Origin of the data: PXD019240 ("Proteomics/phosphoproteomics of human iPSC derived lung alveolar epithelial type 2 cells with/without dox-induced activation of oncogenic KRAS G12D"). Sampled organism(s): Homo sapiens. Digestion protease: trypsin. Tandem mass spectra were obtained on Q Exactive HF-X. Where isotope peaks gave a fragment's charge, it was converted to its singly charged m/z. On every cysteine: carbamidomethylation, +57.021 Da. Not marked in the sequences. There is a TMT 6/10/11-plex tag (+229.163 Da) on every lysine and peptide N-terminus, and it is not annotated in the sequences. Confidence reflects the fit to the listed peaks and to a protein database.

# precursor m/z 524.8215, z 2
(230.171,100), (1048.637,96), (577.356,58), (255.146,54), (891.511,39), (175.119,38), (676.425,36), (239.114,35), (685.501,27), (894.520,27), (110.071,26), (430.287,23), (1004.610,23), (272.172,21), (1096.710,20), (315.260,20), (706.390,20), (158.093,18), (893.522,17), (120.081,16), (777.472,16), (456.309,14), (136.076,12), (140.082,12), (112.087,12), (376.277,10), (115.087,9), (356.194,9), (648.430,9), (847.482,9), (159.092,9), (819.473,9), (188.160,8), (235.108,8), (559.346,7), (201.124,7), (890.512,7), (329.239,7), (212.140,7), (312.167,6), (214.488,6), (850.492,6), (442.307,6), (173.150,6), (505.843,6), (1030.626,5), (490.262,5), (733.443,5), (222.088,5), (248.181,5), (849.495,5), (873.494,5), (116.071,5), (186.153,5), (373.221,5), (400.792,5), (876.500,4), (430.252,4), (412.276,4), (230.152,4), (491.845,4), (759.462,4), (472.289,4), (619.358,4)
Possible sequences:
#1 LSFVTPR	0.99
Modifications: only the fixed ones
Elemental formula: C46[13C]4H82N11[15N]O12
Calculated mass: 1047.6280 Da
Bond coverage: 6 of 6
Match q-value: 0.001
Organism: Homo sapiens
Fragment ions: 230.171 (intact tag); 1048.637 (parent); 577.356 (b(3)); 255.146 (y(2)-NH3); 175.119 (y(1)); 676.425 (b(4)); 430.287 (b(2)); 272.172 (y(2)); 315.260 (a(1)); 706.390 (y(6)); 158.093 (y(1)-NH3); 120.081 (imm F); 777.472 (b(5)); 112.087 (imm R-NH3); 356.194 (y(3)-NH3); 648.430 (a(4)); 559.346 (b(3)-H2O); 373.221 (y(3)); 412.276 (b(2)-H2O); 759.462 (b(5)-H2O); 472.289 (y(4)); 619.358 (y(5))